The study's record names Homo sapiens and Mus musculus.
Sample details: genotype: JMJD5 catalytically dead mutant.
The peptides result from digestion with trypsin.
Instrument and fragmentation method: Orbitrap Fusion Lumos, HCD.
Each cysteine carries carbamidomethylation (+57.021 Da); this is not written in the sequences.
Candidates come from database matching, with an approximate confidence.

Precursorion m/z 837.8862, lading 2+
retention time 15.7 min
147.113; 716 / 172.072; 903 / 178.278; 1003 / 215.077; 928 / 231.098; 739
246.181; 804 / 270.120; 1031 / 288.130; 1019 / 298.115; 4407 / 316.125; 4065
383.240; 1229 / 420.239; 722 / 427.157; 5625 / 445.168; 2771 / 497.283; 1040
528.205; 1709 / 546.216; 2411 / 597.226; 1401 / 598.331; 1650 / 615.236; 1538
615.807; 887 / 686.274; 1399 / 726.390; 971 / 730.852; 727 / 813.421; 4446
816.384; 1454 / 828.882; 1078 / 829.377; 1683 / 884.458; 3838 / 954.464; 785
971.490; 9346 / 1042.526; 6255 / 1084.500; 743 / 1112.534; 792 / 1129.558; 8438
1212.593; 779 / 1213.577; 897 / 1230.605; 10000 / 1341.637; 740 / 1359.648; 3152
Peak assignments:
ion	m/z
y1 +K	147.113
y2 +V	246.181
y3 +H	383.240
y4 +N	497.283
y5 +T	598.331
y6 +Q	726.390
y7 +S	813.421
y8 +A	884.458
y9 +S	971.490
y10 +A	1042.526
y11 +S	1129.558
y12 +T	1230.605
y12²⁺	615.807
y13 +E	1359.648
y14²⁺ +T	730.852
b2 +(carb)-GN	215.077
b3 +T	316.125
b4 +E	445.168
b5 +T	546.216
y9-NH3	954.464
y11-NH3	1112.534
y12-H2O	1212.593
y12-NH3	1213.577
y13-H2O	1341.637
b3-H2O	298.115
b4-H2O	427.157
b5-H2O	528.205
b6-H2O	615.236
b7-H2O	686.274
a3	288.130
precursor-H2O²⁺	828.882
precursor-NH3²⁺	829.377
internal-TE	231.098
Suggested sequence: (carb)-GNTETSASASQTNHVK
ID confidence: high
PTMs: carbamylation on the N-terminus
Molecular formula: C65H107N23O29
Mass error: -1.6 ppm
Intensity explained: 92%
Backbone bonds with an ion: 14 of 15
Species: Homo sapiens
Neutral mass: 1673.758 Da
Residues the ladder does not order: G1-N2